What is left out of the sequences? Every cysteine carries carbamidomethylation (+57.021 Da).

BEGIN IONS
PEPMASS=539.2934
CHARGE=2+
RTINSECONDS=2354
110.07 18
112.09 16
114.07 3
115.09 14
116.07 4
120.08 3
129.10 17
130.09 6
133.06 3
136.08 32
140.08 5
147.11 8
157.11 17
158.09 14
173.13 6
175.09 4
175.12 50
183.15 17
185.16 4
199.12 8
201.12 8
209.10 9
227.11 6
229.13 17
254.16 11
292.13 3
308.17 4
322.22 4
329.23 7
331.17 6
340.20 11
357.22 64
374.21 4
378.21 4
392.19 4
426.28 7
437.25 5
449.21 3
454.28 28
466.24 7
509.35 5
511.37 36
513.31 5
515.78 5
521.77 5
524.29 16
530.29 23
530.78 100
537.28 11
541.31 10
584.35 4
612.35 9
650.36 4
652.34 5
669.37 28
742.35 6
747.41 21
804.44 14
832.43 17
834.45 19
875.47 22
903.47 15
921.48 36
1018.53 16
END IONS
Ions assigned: y1+ +R 175.12, y4+ +GYA 466.24, y5+ +A 537.28, y6+ +I 650.36, y7+ +P 747.41, y7++ 374.21, y8+ +S 834.45, y9+ +S 921.48, b3+ +RSS 331.17, b5+ +PI 541.31, b6+ +A 612.35, b7+ +G 669.37, b8+ +Y 832.43, b9+ +A 903.47, y1-H2O+ 157.11, y1-NH3+ 158.09, y2-NH3+ 229.13, y3-NH3+ 392.19, y4-NH3+ 449.21, b2-NH3+ 227.11, b5-NH3+ 524.29, b7-NH3+ 652.34, a5+ 513.31, a6+ 584.35, a8+ 804.44, a9+ 875.47, p-H2O++ 530.29, p-NH3++ 530.78, int(AGY) 292.13, Imm-R-NH3 112.09, Imm-Y 136.08
Proposed peptide: RSSPIAGYAR (99%)
Elemental formula: C46H76N16O14; Precursor mass error: -0.4 ppm; Share of listed intensity explained: 60%; Cleavages seen: 9 of 9; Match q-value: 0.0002; Termini: one end was not made by the enzyme

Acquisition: The biological material was derived from Dehalobacter restrictus. The proteins underwent trypsin digestion. Which instrument and fragmentation? Orbitrap Exploris 480 and HCD.